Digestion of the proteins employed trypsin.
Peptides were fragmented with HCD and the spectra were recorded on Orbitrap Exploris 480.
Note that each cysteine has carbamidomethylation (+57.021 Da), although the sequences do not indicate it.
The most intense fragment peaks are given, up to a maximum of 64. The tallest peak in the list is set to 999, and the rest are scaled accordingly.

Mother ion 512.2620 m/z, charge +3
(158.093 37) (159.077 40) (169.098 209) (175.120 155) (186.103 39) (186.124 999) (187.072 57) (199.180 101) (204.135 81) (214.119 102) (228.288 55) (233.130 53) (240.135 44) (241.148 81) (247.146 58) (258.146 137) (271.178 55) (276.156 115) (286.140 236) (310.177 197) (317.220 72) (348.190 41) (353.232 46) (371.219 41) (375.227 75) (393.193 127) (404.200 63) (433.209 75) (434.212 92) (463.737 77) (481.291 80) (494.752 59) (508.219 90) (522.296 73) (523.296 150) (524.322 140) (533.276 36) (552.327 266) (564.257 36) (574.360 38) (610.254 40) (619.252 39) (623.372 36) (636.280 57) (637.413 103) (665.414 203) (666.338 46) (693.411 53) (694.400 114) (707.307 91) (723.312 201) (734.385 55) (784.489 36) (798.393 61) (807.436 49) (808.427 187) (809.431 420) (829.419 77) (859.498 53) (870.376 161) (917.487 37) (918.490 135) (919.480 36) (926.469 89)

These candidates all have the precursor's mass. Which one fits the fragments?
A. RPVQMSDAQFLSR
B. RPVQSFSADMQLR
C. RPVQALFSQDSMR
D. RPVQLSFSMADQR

Answer: C, RPVQALFSQDSMR.

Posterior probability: 90%
Fragment annotation: 175.120 [y1], 393.193 [y3], 508.219 [y4], 636.280 [y5], 723.312 [y6], 870.376 [y7], 353.232 [b3], 481.291 [b4], 241.148 [b4++], 552.327 [b5], 665.414 [b6], 158.093 [y1-NH3], 619.252 [y5-NH3], 637.413 [a6]